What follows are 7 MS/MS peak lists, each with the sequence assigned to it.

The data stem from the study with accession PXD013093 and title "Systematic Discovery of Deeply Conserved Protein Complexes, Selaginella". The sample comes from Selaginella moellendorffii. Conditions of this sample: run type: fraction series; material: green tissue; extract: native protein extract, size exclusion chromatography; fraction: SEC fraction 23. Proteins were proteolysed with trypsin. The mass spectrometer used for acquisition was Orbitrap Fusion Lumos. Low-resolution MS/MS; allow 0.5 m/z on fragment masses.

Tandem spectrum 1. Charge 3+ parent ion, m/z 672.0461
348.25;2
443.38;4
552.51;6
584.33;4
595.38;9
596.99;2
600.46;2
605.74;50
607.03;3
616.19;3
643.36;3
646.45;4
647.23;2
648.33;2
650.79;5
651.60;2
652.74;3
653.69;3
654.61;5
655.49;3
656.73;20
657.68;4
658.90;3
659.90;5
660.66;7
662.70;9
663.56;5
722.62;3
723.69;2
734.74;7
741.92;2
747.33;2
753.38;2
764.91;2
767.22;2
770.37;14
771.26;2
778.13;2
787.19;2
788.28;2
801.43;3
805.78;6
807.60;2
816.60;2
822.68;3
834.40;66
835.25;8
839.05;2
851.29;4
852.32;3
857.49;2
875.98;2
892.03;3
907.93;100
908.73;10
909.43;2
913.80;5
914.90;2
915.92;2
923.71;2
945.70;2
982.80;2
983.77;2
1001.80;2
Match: SIM[+15.9949]GAAAEIIKPVTLELGGK [fairly high, 90%]
PTMs: oxidation on M3; Monoisotopic mass: 2013.1180 Da
Matched peaks:
* 605.74 = y18+++
* 770.37 = y15++
* 816.60 = y8
* 834.40 = y17++
* 907.93 = y18++

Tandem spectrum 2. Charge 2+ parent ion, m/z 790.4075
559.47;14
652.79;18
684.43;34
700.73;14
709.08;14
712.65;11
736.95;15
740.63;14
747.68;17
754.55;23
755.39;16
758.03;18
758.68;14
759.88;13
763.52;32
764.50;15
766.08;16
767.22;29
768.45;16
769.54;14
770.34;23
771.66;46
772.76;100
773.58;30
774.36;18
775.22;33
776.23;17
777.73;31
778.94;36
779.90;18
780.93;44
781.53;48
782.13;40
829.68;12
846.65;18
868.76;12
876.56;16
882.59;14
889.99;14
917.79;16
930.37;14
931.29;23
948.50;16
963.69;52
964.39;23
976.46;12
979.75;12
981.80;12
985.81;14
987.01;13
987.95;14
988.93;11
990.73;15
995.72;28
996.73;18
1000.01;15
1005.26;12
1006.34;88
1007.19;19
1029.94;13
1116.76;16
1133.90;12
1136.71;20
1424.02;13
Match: YLGLSEASAEDIRR [fairly high, 90%]
PTMs: none; Monoisotopic mass: 1578.8002 Da
Matched peaks:
* 559.47 = y4
* 709.08 = y13++
* 781.53 = precursor-H2O++

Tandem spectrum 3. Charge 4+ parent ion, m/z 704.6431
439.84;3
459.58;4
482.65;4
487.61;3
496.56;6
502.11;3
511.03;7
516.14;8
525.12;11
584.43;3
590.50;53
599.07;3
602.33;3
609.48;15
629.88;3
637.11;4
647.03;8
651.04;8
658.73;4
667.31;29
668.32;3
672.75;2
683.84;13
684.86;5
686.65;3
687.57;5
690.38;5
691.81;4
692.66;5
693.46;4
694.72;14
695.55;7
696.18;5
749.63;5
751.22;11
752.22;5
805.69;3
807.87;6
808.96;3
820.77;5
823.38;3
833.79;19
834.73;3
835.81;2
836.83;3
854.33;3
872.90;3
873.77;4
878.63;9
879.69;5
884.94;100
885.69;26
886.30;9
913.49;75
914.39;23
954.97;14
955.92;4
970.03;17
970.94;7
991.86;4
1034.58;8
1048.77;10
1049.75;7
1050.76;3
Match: THNPLSVELGPGILSNIFDGIQRPLK [fairly high, 90%]
PTMs: none; Monoisotopic mass: 2814.5392 Da
Matched peaks:
* 525.12 = b10++
* 590.50 = y16+++
* 651.04 = y11++
* 694.72 = y12++
* 751.22 = y13++
* 878.63 = b8
* 879.69 = b8 isotope
* 884.94 = y16++
* 913.49 = y17++
* 970.03 = y18++
* 1048.77 = b10
* 1049.75 = b10 isotope

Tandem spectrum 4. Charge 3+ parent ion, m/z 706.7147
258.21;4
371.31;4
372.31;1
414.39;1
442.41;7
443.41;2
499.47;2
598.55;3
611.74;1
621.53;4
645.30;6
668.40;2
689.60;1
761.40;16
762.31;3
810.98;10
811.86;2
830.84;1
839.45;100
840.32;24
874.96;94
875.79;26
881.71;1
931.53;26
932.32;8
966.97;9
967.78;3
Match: DAALAGVDAIIVQGVEAGGHVR [fairly high, 90%]
PTMs: none; Monoisotopic mass: 2117.1229 Da
Matched peaks:
* 258.21 = b3
* 371.31 = b4
* 372.31 = b4 isotope
* 442.41 = b5
* 443.41 = b5 isotope
* 499.47 = b6
* 598.55 = b7
* 761.40 = y15++
* 839.45 = y17++
* 874.96 = y18++
* 966.97 = y20++

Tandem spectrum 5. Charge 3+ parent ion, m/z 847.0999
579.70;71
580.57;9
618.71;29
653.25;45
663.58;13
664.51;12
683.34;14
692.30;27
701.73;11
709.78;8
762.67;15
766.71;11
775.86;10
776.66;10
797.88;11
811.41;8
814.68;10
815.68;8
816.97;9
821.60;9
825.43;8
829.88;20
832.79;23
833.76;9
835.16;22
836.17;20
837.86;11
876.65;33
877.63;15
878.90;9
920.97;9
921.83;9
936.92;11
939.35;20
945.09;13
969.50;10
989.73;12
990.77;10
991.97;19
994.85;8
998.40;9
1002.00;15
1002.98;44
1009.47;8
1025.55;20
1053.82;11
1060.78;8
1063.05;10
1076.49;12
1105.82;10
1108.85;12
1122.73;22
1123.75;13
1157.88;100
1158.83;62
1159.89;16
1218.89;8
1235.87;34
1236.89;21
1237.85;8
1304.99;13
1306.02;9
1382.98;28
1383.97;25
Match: LYQMQSNGSLLFPAINVNDSVTK [high, 99%]
PTMs: none; Monoisotopic mass: 2538.2788 Da
Matched peaks:
* 579.70 = y11++
* 618.71 = b11++
* 653.25 = y12++
* 663.58 = y6
* 692.30 = b12++
* 709.78 = y13++
* 762.67 = y7
* 832.79 = b15++
* 876.65 = y8
* 877.63 = y8 isotope
* 989.73 = y9
* 990.77 = y9 isotope
* 1002.98 = y19++
* 1053.82 = b19++
* 1060.78 = y10
* 1122.73 = b10
* 1123.75 = b10 isotope
* 1157.88 = y11
* 1158.83 = y11 isotope
* 1218.89 = b11-NH3
* 1235.87 = b11
* 1236.89 = b11 isotope
* 1304.99 = y12
* 1306.02 = y12 isotope
* 1382.98 = b12
* 1383.97 = b12 isotope

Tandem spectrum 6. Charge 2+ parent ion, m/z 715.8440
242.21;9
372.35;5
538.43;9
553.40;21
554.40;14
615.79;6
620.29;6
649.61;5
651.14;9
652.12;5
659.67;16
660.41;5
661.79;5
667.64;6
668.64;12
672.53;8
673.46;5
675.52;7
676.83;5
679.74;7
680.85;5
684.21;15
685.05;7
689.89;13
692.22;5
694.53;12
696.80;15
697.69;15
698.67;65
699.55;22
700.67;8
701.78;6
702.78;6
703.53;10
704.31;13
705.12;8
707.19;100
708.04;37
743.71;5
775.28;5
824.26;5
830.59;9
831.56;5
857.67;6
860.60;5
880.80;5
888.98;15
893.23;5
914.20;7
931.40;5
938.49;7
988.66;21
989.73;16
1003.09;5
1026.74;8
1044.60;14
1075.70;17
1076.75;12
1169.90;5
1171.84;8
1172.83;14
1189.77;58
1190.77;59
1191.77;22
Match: LQNSGTYEYLDK [high, 99%]
PTMs: none; Monoisotopic mass: 1429.6725 Da
Matched peaks:
* 242.21 = b2
* 538.43 = y4
* 649.61 = y5-H2O
* 659.67 = y11++
* 667.64 = y5
* 707.19 = precursor-H2O++
* 830.59 = y6
* 831.56 = y6 isotope
* 988.66 = y8
* 989.73 = y8 isotope
* 1075.70 = y9
* 1076.75 = y9 isotope
* 1169.90 = b10
* 1189.77 = y10

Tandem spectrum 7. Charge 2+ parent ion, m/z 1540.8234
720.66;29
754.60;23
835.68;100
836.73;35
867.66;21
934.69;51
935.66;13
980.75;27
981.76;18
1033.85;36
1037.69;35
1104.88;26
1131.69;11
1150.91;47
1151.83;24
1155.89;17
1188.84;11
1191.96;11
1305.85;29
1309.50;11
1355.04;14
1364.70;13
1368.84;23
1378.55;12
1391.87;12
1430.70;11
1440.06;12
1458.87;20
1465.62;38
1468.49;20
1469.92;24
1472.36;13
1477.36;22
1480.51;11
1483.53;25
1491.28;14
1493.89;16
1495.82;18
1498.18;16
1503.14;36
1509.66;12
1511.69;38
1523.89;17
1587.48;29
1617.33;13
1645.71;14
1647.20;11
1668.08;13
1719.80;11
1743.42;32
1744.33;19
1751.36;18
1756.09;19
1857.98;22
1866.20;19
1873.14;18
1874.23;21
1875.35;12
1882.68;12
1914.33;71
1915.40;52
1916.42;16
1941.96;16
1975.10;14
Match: QEDLEGVLLGIGNPLLDISAVVDPSFLEK [fairly high, 90%]
PTMs: none; Monoisotopic mass: 3079.6329 Da
Matched peaks:
* 720.66 = y6
* 754.60 = b7-NH3
* 835.68 = y7
* 836.73 = y7 isotope
* 867.66 = b8-NH3
* 934.69 = y8
* 935.66 = y8 isotope
* 980.75 = b9-NH3
* 981.76 = b9-NH3 isotope
* 1033.85 = y9
* 1037.69 = b10-NH3
* 1104.88 = y10
* 1150.91 = b11-NH3
* 1151.83 = b11-NH3 isotope
* 1155.89 = y22++
* 1191.96 = y11
* 1355.04 = y26++
* 1743.42 = y16
* 1744.33 = y16 isotope
* 1914.33 = y18
* 1915.40 = y18 isotope